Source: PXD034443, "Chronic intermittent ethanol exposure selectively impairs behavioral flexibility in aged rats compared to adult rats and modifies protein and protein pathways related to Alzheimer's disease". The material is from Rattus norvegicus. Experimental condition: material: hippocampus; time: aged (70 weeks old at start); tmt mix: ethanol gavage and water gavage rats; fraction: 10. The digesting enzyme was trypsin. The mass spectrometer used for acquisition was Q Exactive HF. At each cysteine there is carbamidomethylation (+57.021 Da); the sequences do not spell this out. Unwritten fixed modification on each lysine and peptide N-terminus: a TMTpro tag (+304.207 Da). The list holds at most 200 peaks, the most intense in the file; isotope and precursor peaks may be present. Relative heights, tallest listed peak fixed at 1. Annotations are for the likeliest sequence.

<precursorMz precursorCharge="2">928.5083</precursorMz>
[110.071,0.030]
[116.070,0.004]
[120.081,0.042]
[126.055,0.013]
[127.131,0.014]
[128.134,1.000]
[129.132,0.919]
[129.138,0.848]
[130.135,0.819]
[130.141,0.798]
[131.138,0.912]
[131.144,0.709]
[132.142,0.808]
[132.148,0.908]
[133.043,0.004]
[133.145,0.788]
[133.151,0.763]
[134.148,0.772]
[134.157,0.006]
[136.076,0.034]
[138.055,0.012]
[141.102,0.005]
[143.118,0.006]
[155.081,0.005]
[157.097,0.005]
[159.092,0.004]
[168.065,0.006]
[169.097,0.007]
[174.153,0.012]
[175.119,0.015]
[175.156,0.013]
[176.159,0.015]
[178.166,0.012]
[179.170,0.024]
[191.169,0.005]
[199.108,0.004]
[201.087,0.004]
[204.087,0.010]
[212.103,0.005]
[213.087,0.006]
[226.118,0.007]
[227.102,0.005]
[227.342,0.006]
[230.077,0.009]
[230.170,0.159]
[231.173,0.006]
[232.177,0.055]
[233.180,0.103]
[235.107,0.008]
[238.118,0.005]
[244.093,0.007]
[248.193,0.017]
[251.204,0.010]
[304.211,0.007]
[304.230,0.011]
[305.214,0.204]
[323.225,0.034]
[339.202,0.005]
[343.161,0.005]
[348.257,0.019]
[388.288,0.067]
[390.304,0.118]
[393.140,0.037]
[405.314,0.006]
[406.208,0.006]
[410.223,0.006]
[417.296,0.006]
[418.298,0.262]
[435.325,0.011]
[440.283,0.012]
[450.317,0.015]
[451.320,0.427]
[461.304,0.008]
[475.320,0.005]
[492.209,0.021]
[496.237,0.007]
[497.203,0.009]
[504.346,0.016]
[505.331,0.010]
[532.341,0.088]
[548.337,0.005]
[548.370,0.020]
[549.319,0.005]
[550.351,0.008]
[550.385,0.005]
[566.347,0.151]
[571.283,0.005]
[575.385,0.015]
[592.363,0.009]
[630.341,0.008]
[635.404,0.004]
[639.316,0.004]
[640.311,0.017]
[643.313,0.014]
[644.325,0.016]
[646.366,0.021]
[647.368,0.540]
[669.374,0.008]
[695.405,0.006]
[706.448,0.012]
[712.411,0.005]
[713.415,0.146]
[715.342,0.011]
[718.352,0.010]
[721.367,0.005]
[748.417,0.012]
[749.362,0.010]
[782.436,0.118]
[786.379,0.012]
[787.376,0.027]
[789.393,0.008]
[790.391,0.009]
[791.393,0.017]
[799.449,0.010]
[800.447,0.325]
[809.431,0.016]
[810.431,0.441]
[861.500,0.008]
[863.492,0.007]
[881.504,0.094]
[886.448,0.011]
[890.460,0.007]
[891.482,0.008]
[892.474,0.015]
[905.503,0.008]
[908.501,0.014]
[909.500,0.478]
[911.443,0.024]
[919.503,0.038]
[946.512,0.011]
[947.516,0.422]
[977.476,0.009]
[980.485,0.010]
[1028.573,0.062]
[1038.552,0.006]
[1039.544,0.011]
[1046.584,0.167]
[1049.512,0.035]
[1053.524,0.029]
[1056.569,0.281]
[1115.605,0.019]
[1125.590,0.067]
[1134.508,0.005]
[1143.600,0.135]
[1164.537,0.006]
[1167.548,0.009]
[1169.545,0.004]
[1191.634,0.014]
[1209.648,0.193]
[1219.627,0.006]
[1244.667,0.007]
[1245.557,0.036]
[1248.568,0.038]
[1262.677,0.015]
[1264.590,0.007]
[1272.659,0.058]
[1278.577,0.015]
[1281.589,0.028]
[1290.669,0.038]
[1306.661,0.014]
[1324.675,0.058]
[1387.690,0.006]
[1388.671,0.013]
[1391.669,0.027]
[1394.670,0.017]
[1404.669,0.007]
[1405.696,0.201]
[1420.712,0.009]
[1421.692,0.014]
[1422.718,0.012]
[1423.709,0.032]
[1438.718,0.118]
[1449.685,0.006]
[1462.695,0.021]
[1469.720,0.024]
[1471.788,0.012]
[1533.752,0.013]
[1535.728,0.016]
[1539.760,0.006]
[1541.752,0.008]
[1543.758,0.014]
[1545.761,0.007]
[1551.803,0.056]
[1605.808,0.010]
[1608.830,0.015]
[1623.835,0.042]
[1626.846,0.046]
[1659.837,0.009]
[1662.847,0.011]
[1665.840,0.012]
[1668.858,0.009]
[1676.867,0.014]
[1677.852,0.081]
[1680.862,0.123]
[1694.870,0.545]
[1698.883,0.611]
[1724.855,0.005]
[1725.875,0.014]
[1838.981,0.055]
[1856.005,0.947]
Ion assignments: imm. F (120.081) | reporter ion (127.131) | reporter ion (128.134) | reporter ion (129.132) | reporter ion (129.138) | reporter ion (130.135) | reporter ion (130.141) | reporter ion (131.138) | reporter ion (131.144) | reporter ion (132.142) | reporter ion (132.148) | reporter ion (133.145) | reporter ion (133.151) | reporter ion (134.148) | reporter ion (134.157) | imm. Y (136.076) | int. ND (230.077) | int. FS (235.107) | tag ion (305.214) | a1 (390.304) | int. NDY (393.140) | b1 (418.298) | y1 (451.320) | int. NDYV (492.209) | int. FSFD (497.203) | a2 (504.346) | b2 (532.341) | y2-H2O (548.337) | y2-NH3 (549.319) | y2 (566.347) | b3-NH3 (630.341) | b3 (647.368) | y3-H2O (695.405) | y3 (713.415) | y4-H2O (782.436) | y4 (800.447) | b4 (810.431) | a5 (881.504) | b5-H2O (891.482) | b5-NH3 (892.474) | b5 (909.500) | precursor-H2O²⁺ (919.503) | y5 (947.516) | y6-H2O (1028.573) | b6-H2O (1038.552) | b6-NH3 (1039.544) | y6 (1046.584) | b6 (1056.569) | a7 (1115.605) | b7-H2O (1125.590) | b7 (1143.600) | y7-H2O (1191.634) | y7 (1209.648) | a8 (1262.677) | b8-H2O (1272.659) | b8 (1290.669) | y8-H2O (1306.661) | y8 (1324.675) | b9-H2O (1387.690) | b9-NH3 (1388.671) | b9 (1405.696) | y9-H2O (1420.712) | y9-NH3 (1421.692) | y9 (1438.718) | precursor (1856.005)
Interpretation: LNDYVFSFDK
Posterior probability: 99%
Chemical formula: C75[13C]14H132N14[15N]4O24
Organism: Rattus norvegicus